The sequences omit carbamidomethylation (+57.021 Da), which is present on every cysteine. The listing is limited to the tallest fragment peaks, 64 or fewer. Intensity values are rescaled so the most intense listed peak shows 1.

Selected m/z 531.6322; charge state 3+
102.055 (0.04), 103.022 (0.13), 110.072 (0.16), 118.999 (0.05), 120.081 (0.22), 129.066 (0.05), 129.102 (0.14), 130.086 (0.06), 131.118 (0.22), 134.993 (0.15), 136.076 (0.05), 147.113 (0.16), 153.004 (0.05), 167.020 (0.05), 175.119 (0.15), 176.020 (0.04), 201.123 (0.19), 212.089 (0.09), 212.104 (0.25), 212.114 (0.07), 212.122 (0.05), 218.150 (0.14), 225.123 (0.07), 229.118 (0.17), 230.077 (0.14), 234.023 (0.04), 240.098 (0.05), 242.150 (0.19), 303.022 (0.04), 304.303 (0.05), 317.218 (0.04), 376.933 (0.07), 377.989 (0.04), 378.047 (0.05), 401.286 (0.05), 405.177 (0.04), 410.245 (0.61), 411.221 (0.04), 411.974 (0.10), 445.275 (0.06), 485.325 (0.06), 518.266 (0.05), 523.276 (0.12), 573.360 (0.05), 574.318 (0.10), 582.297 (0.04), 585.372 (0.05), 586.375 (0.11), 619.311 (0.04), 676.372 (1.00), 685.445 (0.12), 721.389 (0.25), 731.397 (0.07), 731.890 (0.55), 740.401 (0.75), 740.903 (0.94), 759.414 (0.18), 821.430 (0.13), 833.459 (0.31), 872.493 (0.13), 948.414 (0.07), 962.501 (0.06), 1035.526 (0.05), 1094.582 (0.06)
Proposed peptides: {"IQTRPYLFEQVAK": "99%"}
Modifications: none; Chemical formula: C74H117N19O20; Theoretical neutral mass: 1591.8722 Da; Cleavages seen: 10 of 12; Protein match: Protein FAM161B (FAM161B, Q96MY7); Protein positions: 543-555; Measured neutral mass: 1591.875 Da; Order not fixed by the main ion series: T3-R4, P5-Y6
Peak assignments:
- 676.37: y11^2
- 740.90: y12^2+i
- 740.40: y12^2
- 731.89: y12-17^2
- 721.39: y6
- 120.08: imm(F)
- 242.15: b2
- 201.12: y2-17
- 759.41: b6
- 147.11: y1
- 218.15: y2
- 129.10: y1-18
- 872.49: b7
- 574.32: y5
- 731.40: y12-18^2
- 225.12: b2-17
- 130.09: y1-17
- 1094.58: y9
- 445.28: y4
- 136.08: imm(Y)
- 317.22: y3
- 102.06: imm(E)
- 405.18: int(FEQ)

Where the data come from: Taxonomy: Homo sapiens. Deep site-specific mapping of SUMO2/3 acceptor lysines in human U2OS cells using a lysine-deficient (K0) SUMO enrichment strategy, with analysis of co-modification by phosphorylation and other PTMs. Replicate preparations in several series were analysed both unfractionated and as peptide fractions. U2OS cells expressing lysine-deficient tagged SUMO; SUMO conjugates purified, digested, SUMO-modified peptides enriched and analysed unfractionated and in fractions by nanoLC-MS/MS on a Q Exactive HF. The protease used was trypsin. Which fragmentation method? HCD.